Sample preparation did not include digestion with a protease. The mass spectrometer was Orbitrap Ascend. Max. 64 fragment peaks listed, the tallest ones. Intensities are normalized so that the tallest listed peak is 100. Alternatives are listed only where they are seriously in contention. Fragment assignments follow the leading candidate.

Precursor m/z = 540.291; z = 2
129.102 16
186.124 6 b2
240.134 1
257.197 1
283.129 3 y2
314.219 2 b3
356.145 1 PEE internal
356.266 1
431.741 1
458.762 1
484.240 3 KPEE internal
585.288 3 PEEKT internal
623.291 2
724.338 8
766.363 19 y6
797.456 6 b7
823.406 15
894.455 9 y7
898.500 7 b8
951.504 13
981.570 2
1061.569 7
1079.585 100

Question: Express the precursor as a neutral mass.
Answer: Result 1078.567 Da; calc: (m/z − 1.00728) × 2.

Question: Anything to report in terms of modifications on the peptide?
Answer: Nope.

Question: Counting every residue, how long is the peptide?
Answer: 9 residues.

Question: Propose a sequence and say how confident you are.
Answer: GKKPEEKTY
Match confidence: confident

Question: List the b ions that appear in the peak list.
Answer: b2, b3, b7 and b8.

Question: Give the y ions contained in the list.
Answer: y2, y6 and y7.